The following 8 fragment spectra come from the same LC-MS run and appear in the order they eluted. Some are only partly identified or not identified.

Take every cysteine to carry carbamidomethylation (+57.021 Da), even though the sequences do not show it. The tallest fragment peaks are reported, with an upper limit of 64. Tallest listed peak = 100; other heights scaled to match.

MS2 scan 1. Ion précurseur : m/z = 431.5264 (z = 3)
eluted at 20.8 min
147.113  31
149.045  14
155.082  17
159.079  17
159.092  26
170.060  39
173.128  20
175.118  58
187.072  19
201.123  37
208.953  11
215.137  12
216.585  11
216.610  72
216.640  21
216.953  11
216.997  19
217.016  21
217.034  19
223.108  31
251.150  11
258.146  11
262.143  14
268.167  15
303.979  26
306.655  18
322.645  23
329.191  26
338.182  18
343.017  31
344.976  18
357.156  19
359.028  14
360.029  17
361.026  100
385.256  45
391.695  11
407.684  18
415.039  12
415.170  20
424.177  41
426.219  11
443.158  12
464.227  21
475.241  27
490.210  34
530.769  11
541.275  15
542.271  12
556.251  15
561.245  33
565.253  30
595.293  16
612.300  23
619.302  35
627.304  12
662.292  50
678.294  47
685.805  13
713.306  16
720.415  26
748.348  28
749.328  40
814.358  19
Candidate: YSDLSDHHYR, 0.99
Precursor error: -0.6 ppm
Bonds covered: 7 of 9
Source protein: RNA-binding protein 7 (RBM7, Q3MHY8)
Measured neutral mass: 1291.557 Da
Residues whose order the peaks leave open: S2-D3, S5-D6
Interpreted peaks: y1 = 175.118; a2 = 223.108; y9++ = 565.253; y3 = 475.241; y4 = 612.300; y7++ = 464.227; y6 = 814.358; y6++ = 407.684; y2 = 338.182; y4++ = 306.655; y9-H2O++ = 556.251

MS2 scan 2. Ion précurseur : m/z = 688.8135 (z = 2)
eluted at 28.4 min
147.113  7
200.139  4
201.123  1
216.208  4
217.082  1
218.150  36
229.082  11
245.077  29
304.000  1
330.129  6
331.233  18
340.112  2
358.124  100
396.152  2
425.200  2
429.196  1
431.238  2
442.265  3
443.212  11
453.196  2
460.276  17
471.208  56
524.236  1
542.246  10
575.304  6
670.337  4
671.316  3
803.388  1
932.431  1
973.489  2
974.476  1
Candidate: DSLEEGQVDEAGK, 0.90
Precursor error: +1.5 ppm
Bonds covered: 3 of 12
Source protein: Transmembrane and coiled-coil domain family 1 (TMCC1, A0A3Q1LZB1)
Measured neutral mass: 1375.612 Da
Residues whose order the peaks leave open: D1-E4, G6-G12
Interpreted peaks: y1 = 147.113; y8 = 803.388; y9 = 932.431

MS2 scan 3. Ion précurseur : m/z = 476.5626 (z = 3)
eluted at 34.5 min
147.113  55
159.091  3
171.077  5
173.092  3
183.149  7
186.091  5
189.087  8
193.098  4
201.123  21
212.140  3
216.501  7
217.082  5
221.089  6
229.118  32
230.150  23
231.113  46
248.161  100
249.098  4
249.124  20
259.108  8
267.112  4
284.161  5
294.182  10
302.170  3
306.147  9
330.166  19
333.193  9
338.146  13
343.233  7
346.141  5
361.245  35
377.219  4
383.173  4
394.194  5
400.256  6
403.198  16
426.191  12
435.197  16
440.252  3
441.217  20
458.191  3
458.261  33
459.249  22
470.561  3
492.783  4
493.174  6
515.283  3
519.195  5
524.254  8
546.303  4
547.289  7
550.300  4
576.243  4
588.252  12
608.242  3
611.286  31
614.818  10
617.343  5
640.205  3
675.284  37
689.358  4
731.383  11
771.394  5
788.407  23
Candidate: EHCTFNHELLK, 0.80
Measured neutral mass: 1426.666 Da
Interpreted peaks: y1 = 147.113; b8-H2O++ = 519.195; y6++ = 377.219; b2-H2O = 249.098; b2 = 267.112; b9-NH3++ = 576.243; precursor-H2O+++ = 470.561
Apparently also in the isolation window: YGNANVWK, 2+, precursor 476.24. Ions: y2 = 333.193; y4 = 546.303; y5 = 617.343; y6 = 731.383; y7 = 788.407

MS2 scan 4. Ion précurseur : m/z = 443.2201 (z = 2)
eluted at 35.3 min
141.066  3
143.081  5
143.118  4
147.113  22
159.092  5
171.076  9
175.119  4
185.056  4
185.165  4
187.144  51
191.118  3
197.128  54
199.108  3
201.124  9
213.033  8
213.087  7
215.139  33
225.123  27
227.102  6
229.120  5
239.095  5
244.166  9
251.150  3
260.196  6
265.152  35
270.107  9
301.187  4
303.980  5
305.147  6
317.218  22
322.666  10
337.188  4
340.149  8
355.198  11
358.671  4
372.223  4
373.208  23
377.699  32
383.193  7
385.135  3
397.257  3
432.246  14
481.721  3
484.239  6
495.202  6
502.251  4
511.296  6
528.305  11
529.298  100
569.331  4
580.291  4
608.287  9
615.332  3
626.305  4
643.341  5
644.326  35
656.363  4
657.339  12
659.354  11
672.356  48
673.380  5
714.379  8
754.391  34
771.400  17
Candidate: MPEMHLK, 0.90
Precursor error: +0.9 ppm
Bonds covered: 5 of 6
Source protein: AHNAK nucleoprotein (AHNAK, A0A3Q1NE82)
Measured neutral mass: 884.426 Da
Residues whose order the peaks leave open: E3-M4
Interpreted peaks: y6 = 754.391; y6++ = 377.699; y1 = 147.113; y5 = 657.339; y2 = 260.196; y3 = 397.257
Apparently also in the isolation window: TLGIEPEK, 2+, precursor 443.75. Ions: b2 = 215.139; y3 = 373.208; y4 = 502.251; y5 = 615.332; y6 = 672.356

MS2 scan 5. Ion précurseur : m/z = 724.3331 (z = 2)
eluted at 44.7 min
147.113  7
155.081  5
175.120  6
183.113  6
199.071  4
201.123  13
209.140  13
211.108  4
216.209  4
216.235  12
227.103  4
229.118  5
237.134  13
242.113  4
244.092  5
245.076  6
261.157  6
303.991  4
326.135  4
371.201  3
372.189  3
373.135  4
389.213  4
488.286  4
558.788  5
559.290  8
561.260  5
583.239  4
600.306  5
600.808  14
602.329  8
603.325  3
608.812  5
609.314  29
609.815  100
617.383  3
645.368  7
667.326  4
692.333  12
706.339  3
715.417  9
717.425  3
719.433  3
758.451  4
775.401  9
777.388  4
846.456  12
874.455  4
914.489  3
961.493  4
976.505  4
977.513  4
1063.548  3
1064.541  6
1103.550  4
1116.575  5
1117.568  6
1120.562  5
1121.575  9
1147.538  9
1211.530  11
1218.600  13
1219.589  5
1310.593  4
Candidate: HVDDLVM[+15.9949]QMSEK, 0.50; else HVDDLVMQM[+15.9949]SEK, 0.40
The fragments leave the site open.
Source protein: Basement membrane-specific heparan sulfate proteoglycan core protein (LAMA1, F1MEG3)
Measured neutral mass: 1446.652 Da
Interpreted peaks (top candidate): b2 = 237.134; a2 = 209.140; precursor-CH4SO++ = 692.333; y10 = 1211.530; y10-CH4SO = 1147.538; y1 = 147.113; y11 = 1310.593
Apparently also in the isolation window: EVDEQMLNVQNK, 2+, precursor 723.85. Ions: b2 = 229.118; y2 = 261.157; y3 = 389.213; y4 = 488.286; y5 = 602.329; y7 = 846.456; y9 = 1103.550

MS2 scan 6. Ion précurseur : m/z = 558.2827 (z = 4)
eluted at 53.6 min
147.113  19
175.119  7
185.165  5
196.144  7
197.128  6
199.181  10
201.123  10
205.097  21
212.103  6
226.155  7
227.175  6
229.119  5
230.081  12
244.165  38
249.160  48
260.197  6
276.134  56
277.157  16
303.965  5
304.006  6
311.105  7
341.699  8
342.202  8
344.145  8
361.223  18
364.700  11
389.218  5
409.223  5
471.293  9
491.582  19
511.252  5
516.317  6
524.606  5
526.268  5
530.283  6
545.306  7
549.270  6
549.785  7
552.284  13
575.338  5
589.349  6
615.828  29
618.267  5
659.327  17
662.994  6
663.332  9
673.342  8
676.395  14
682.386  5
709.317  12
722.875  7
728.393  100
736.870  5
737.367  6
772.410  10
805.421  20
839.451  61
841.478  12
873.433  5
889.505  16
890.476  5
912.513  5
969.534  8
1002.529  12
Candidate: SSHAICNAQHELSLPNPVQK, 0.90
Precursor error: +2.5 ppm
Bonds covered: 5 of 19
Source protein: G kinase-anchoring protein 1 (GKAP1, Q32LE2)
Measured neutral mass: 2229.102 Da
Residues whose order the peaks leave open: S1-E11, L12-L14, P17-Q19
Interpreted peaks: y1 = 147.113; b13-H2O++ = 709.317; y4 = 471.293; y6++ = 341.699; b15+++ = 549.270; b11++ = 618.267; y6 = 682.386
Apparently also in the isolation window: FGALPDQGIAK, 2+, precursor 558.81. Ions: b2 = 205.097; b3 = 276.134; b4 = 389.218; y5 = 516.317; y7 = 728.393; y8 = 841.478; y9 = 912.513; y10 = 969.534

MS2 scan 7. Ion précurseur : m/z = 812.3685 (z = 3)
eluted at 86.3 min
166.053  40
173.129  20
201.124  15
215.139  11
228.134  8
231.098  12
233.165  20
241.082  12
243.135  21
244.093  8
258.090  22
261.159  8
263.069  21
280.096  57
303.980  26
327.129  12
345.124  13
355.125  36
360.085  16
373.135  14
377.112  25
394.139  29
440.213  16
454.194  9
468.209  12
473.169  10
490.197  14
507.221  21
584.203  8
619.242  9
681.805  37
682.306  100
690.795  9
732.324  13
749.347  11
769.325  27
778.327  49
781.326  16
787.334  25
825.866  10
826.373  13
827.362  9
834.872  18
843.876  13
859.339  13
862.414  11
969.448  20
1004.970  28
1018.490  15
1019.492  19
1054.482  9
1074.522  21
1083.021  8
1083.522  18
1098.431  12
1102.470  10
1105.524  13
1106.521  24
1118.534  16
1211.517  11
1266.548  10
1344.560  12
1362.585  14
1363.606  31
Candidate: EENLSMHQM[+15.9949]LDQTLLELNNM[+15.9949], 0.60; else EENLSM[+15.9949]HQMLDQTLLELNNM[+15.9949], 0.25
The fragments leave the site open.
Source protein: Tropomyosin alpha-4 chain (TPM1, A0A3Q1N0N4)
Measured neutral mass: 2434.084 Da
Interpreted peaks (top candidate): y2 = 280.096; b13-H2O++ = 778.327; y1 = 166.053; b3-H2O = 355.125; y3 = 394.139; b13++ = 787.334; y3-NH3 = 377.112; y2-NH3 = 263.069; internal LE = 243.135; y4 = 507.221; y9-NH3 = 1074.522; internal LS-CO = 173.129; b14-H2O++ = 834.872; internal LS = 201.124; b3 = 373.135; y4-NH3 = 490.197; b14++ = 843.876; y6-NH3 = 732.324; b11 = 1344.560; b9-H2O = 1098.431; b2-H2O = 241.082; a2 = 231.098; b4-H2O = 468.209; y6 = 749.347; b10-H2O = 1211.517; internal TL = 215.139; y5-NH3 = 619.242; internal NL = 228.134; internal EN = 244.093

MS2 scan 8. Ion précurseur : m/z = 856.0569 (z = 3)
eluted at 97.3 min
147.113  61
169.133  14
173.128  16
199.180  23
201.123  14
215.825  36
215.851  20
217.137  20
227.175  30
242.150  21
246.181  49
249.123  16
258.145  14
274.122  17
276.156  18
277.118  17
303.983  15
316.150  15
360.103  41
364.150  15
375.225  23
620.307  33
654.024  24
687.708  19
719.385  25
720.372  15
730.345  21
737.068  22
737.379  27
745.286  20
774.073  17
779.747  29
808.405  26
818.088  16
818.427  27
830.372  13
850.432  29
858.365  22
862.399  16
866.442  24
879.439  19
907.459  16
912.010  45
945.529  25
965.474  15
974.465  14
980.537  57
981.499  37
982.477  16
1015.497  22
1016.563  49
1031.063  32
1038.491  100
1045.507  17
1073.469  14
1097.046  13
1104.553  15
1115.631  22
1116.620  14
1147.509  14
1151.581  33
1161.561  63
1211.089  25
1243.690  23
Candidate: IMQSSSEVGYDAM[+15.9949]LGDFVNMVEK, 0.85
Precursor error: +2.0 ppm
Bonds covered: 9 of 22
Source protein: 60 kDa heat shock protein, mitochondrial (HSPD1, P31081)
Measured neutral mass: 2565.149 Da
Residues whose order the peaks leave open: I1-V8, G9-M13, G15-D16, N19-M20
Interpreted peaks: y9 = 1038.491; y1 = 147.113; y10 = 1151.581; y5 = 620.307; y6 = 719.385; y7 = 866.442; y3 = 375.225; a2 = 217.137; y2 = 276.156; b8 = 862.399; internal SEV = 316.150; y2-H2O = 258.145

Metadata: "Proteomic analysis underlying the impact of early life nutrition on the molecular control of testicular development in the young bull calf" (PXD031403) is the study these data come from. Organism of origin: Bos taurus. Experimental condition: material: testes parenchyma. Protease used: trypsin. Fragment spectra were generated by HCD and measured on Q Exactive.